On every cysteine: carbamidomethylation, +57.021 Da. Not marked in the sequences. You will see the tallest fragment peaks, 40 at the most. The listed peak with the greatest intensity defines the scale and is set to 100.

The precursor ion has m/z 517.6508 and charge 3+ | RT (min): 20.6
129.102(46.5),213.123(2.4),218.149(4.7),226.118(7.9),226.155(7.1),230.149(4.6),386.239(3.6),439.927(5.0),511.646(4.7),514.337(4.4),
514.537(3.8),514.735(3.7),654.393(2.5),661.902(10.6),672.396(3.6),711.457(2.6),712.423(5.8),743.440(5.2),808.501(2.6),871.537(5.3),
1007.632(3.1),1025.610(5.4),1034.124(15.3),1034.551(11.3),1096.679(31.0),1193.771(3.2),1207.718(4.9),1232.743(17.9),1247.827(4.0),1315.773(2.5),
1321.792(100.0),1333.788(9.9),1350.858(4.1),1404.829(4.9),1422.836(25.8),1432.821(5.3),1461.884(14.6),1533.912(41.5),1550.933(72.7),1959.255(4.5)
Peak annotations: 213.123 b2-NH3+, 218.149 y2+, 226.118 int PQ, 226.155 int PK, 230.149 b2+, 386.239 y4+, 511.646 precursor-H2O+++, 654.393 y7-H2O+, 672.396 y7+, 743.440 y8+, 808.501 b7+, 871.537 y9+, 1096.679 y11+, 1207.718 y12-NH3+, 1315.773 b13-H2O+, 1321.792 y13+, 1333.788 b13+, 1404.829 y14-H2O+, 1422.836 y14+, 1461.884 b14+, 1550.933 precursor+
Leading candidate: KTPQPKKAAKSPAKA
Chance of being right: 99%
PTMs: none | Precursor error: +0.1 ppm | Intensity explained: 62% | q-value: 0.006 | From protein: Histone H1.3 (H1-3, P16402) | Residues: 179-193 | Measured neutral mass: 1549.931 Da | Residues whose order the peaks leave open: P3-Q4, P5-K6, A9-S11, P12-A13

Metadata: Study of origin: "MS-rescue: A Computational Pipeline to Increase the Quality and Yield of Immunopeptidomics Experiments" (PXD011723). The analysed material came from Homo sapiens. Conditions of this sample: strain: Jurkat; material: cells; health: T-cell acute lymphoblastic leukemia; treatment: lysis with sodium deoxycholate; dose: 0.25% (w/v); extract: HLA class I immunoprecipitation (W6/32); fraction: pooled odd fractions. The peptides were measured without protease digestion. Data were collected on Orbitrap Fusion Lumos.